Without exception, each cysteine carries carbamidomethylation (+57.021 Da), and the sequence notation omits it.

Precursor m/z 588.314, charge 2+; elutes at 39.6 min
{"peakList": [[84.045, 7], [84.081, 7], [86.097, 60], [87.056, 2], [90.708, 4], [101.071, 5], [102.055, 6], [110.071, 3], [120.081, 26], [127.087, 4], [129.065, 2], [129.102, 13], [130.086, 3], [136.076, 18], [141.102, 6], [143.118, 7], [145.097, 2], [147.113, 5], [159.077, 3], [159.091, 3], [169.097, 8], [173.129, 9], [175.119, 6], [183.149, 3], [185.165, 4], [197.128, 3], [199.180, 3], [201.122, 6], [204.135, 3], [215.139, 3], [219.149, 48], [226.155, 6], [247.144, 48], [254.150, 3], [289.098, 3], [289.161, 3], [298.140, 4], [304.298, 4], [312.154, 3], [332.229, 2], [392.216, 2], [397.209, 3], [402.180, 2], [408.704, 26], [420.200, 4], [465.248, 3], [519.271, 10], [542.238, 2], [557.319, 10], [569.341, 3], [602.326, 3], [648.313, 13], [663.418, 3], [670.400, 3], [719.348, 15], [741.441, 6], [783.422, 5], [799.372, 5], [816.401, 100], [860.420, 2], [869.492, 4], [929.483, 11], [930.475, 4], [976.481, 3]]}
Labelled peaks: 175.119 = y1 +R | 289.161 = y2 +N | 420.200 = y3 +M | 519.271 = y4 +V | 648.313 = y5 +E | 719.348 = y6 +A | 816.401 = y7 +P | 408.704 = y7 2+ | 929.483 = y8 +I | 465.248 = y8 2+ | 247.144 = b2 +FV | 799.372 = y7-NH3 | 219.149 = a2 | 332.229 = a3 | 141.102 = int(PA-CO) | 169.097 = int(PA) | 298.140 = int(PAE) | 397.209 = int(PAEV) | 84.045 = E-H2O immonium | 86.097 = L/I immonium | 87.056 = N immonium | 102.055 = E immonium | 120.081 = F immonium
Proposed peptide: FVIPAEVMNR
Posterior probability: 99%
Elemental formula: C53H86N14O14S
Monoisotopic mass: 1174.6169 Da
Bonds covered: 8 of 9
From protein: Uncharacterized protein (TGGT1_221470, S7UKF9)
Protein positions: 28-37
Species: Toxoplasma gondii
Neutral mass: 1174.613 Da
Stretches of unproven order: F1-V2
Another precursor seems to contribute: SGYQALPWVR, 2+, precursor 588.81. Ions: 557.319 = y4 | 670.400 = y5 | 741.441 = y6 | 869.492 = y7

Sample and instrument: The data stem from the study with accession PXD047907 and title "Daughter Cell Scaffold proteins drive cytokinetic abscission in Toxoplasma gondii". Sample from Toxoplasma gondii GT1. Recorded for this sample: material: tachyzoites. Digestion protease: trypsin. Recorded on Q Exactive.